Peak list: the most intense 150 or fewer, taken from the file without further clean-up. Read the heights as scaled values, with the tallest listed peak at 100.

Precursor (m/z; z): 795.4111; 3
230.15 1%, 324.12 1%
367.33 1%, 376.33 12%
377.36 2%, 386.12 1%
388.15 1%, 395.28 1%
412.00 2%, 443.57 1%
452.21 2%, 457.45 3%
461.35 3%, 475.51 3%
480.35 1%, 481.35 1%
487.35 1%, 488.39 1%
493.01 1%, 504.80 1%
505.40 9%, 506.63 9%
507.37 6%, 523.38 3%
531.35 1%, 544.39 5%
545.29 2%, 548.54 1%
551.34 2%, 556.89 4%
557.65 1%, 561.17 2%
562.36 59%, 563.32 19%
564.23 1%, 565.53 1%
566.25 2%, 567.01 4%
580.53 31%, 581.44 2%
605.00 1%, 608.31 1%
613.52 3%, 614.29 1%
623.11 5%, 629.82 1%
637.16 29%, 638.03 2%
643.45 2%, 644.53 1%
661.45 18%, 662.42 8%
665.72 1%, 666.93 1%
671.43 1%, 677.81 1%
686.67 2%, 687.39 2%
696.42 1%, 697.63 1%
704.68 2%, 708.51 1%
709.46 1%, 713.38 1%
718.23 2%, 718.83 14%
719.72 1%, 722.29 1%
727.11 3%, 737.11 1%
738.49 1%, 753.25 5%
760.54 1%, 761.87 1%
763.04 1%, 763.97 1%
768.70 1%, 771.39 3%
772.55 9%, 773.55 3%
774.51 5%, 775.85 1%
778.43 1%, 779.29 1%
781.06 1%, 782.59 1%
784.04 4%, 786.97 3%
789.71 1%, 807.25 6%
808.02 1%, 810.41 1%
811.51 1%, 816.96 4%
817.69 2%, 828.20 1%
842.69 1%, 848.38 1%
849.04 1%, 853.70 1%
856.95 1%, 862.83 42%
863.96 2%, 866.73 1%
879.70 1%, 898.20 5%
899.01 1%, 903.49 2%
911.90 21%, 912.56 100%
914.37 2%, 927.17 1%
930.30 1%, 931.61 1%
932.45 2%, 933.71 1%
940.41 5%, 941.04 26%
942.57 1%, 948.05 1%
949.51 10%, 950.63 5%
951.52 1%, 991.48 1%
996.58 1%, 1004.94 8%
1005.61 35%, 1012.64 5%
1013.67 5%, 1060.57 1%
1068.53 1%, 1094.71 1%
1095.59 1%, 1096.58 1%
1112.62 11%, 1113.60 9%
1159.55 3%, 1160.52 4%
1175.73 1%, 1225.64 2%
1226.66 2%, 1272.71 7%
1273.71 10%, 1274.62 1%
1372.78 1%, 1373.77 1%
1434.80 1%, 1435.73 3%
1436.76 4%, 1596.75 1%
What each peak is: 376.33 y1 | 505.40 y2 | 562.36 y3 | 661.45 y4 | 949.51 y6 | 475.51 y6 2+ | 1112.62 y7 | 556.89 y7 2+ | 1225.64 y8 | 613.52 y8 2+ | 457.45 b6 2+ | 1012.64 b7 | 1159.55 b8 | 580.53 b8 2+ | 1272.71 b9 | 637.16 b9 2+ | 1435.73 b10 | 718.83 b10 2+ | 862.83 b12 2+ | 911.90 b13 2+ | 940.41 b14 2+ | 1004.94 b15 2+ | 544.39 y3-H2O | 643.45 y4-H2O | 772.55 y5-NH3 | 545.29 y3-H2O iso1 | 563.32 y3 iso1 | 644.53 y4-H2O iso1 | 662.42 y4 iso1 | 773.55 y5-NH3 iso1 | 950.63 y6 iso1 | 1113.60 y7 iso1 | 1226.66 y8 iso1
Putative IDs:
#1 [TMT6plex]-HISEGC[Carbamidomethyl]VFIYC[Carbamidomethyl]QVGEK[TMT6plex]	99%
Mods: a TMT 6/10/11-plex tag on the N-terminus, carbamidomethylation on C6, carbamidomethylation on C11 and a TMT 6/10/11-plex tag on K16 | Calculated monoisotopic mass: 2383.2070 Da | Precursor mass error: +1.9 ppm | Explained intensity: 51% | Source protein: Thioredoxin domain-containing protein 17 (TXNDC17, Q9BRA2) | Taxon: Homo sapiens | Observed mass: 2383.211 Da | Stretches of unproven order: H1-C6, C11-Q12

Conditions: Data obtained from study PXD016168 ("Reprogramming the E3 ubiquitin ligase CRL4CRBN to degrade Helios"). The material is from Homo sapiens. The sample was digested using trypsin. Acquisition: CID on Orbitrap Fusion Lumos. Fragment m/z values are accurate only to about 0.5.